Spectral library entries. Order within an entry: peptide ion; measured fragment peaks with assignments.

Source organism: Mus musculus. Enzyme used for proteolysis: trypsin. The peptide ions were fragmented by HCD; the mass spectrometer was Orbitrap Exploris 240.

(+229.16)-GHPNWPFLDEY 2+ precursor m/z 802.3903
110.0711	106 "H immonium"
120.0806	127 "F immonium"
136.0755	87 "Y immonium"
159.0914	167 "W immonium"
182.0809	75 "y1"
212.1028	115 "internal-PN"
217.0816	70 "internal-DE-CO"
217.1332	352 "internal-PF-CO"
229.1180	67 "internal-LD"
230.1694	112 "intact tag"
233.1644	32
245.0765	93 "internal-DE"
245.1280	328 "internal-PF"
247.1074	67
287.1912	139 "b1"
293.1128	142 "y2-H2O"
295.6655	71
304.1786	136
318.1762	660
346.6868	67
358.1610	43 "internal-LDE"
358.2120	86 "internal-PFL"
370.1869	37
376.1865	52 "internal-FLD"
376.2758	41
379.6998	190
380.2600	47
380.7080	32
388.2140	33
388.7046	74
389.2230	48
393.6963	33
395.2133	189
396.2550	287 "a2"
397.2183	314
398.1816	76 "internal-PNW"
402.2108	34 "b5-H2O++"
402.7023	89 "b5-NH3++"
411.2157	348 "b5++"
423.2464	39
424.2499	999 "b2"
431.2073	59 "internal-WPF"
437.2313	109
451.2288	223 "b6-NH3++"
459.7419	107 "b6++"
473.2388	228 "internal-PFLD"
510.7656	28
519.2783	65
521.3019	36 "b3"
524.7624	34 "b7-NH3++"
533.2764	62 "b7++"
538.3285	63
574.2878	41
602.2809	40 "internal-PFLDE"
607.3508	85 "a4"
634.3632	30
635.3451	670 "b4"
777.4395	30
783.3534	44 "y6"
789.4189	33
793.4291	551 "a5"
821.4241	331 "b5"
1037.5511	32 "a7"
1065.5485	43 "b7"
Est. probability: 0.99

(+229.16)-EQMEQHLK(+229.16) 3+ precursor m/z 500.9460
110.0711	999 "H immonium"
136.0756	57
175.1189	35
220.1186	22
221.1029	93
223.1548	54 "internal-HL-CO"
230.1698	250 "intact tag"
240.0979	27 "internal-EQ-H2O"
244.1391	19
248.1139	23
249.0980	66
251.1501	27 "internal-HL"
258.1084	17 "internal-EQ"
313.7126	190 "y3++"
321.2122	49
327.6818	22
331.2535	22
332.1349	18
336.6970	30
343.2545	18
359.2133	90 "b1"
368.7368	74
369.2276	59 "y4-NH3++"
375.2724	31
376.2398	38
376.2752	693 "y1"
378.7084	54
379.2097	77 "internal-QHL"
386.2599	18
430.2862	30
447.3128	60
459.2390	69
459.2749	43 "a2"
473.3278	17
484.2282	54
487.2707	426 "b2"
488.3567	28
489.2680	30
489.3591	727 "y2"
492.7414	37
494.2724	20
494.9391	21 "p-H2O+++"
495.2706	53 "p-NH3+++"
498.2272	21 "b6-NH3++"
499.3442	25
506.7379	62 "b6++"
513.2864	25
590.3164	93 "a3"
610.3741	18
618.3107	336 "b3"
626.4178	225 "y3"
672.3528	30
673.8535	19
719.3579	144 "a4"
737.4490	70 "y4-NH3"
746.3525	25
747.2954	19
747.3531	440 "b4"
754.4764	37 "y4"
764.3788	123
842.4468	22
844.3969	30
847.4165	160 "a5"
875.4125	395 "b5"
Est. probability: 0.99